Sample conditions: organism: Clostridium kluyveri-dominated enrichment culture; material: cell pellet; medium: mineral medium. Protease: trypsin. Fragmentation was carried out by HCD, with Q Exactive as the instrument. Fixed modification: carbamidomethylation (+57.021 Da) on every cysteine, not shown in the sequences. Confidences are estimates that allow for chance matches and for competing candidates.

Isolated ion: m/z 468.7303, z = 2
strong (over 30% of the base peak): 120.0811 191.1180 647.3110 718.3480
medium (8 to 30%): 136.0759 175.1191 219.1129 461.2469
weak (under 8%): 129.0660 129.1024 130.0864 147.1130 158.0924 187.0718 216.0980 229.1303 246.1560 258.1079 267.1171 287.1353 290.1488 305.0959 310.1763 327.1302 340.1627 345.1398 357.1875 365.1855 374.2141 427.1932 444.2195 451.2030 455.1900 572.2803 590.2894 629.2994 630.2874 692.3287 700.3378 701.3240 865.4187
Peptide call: AFAGESQAR
Estimated confidence: high
Modified residues: none
Theoretical neutral mass: 935.4461 Da
Cleavages seen: 8 of 8
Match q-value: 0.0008
Measured neutral mass: 935.446 Da
Residues whose order the peaks leave open: none
Ion assignments: 120.08 = imm. F, 191.12 = a2, 718.35 = y7, 647.31 = y6, 219.11 = b2, 461.25 = y4, 175.12 = y1, 590.29 = y5, 701.32 = y7-NH3, 246.16 = y2, 216.10 = SQ internal, 187.07 = GE internal, 129.07 = AG internal, 158.09 = y1-NH3, 374.21 = y3, 229.13 = y2-NH3, 258.11 = AGE internal, 630.29 = y6-NH3, 290.15 = b3, 444.22 = y4-NH3, 629.30 = y6-H2O, 357.19 = y3-NH3, 700.34 = y7-H2O, 572.28 = y5-H2O, 287.14 = y5-NH3²⁺, 327.13 = ESQ-H2O internal, 345.14 = ESQ internal, 865.42 = y8